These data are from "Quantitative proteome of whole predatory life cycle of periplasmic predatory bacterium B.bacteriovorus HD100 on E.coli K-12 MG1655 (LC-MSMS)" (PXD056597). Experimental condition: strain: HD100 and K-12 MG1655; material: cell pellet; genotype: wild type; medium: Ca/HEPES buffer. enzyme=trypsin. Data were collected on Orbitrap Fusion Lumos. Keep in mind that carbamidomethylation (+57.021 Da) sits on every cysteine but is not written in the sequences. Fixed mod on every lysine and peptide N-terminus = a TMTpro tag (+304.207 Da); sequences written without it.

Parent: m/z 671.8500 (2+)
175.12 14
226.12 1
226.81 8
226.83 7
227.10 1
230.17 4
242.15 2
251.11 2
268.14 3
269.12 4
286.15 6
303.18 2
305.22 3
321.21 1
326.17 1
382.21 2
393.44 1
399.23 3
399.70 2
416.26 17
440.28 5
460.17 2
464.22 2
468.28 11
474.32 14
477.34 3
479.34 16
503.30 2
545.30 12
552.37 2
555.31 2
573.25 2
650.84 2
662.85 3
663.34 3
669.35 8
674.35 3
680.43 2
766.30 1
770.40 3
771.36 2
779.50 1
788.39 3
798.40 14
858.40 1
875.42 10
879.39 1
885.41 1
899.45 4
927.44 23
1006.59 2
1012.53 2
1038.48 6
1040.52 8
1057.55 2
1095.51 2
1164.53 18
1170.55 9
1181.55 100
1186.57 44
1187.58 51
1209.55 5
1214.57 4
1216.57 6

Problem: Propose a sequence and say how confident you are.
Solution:
1. YSNEELQR (99%)

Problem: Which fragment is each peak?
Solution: 175.12 is y1; 303.18 is y2; 416.26 is y3; 545.30 is y4; 674.35 is y5; 788.39 is y6; 875.42 is y7; 468.28 is b1; 555.31 is b2; 669.35 is b3; 798.40 is b4; 927.44 is b5; 1040.52 is b6; 286.15 is y2-NH3; 399.23 is y3-NH3; 771.36 is y6-NH3; 858.40 is y7-NH3; 440.28 is a1; 770.40 is a4; 899.45 is a5; 1012.53 is a6; 662.85 is parent-H2O++; 663.34 is parent-NH3++; 460.17 is int SNEE; 305.22 is cleaved tag

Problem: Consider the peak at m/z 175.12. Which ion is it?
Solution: At m/z 175.12 the ion is y1, which denotes the last residue (R), charge 1+.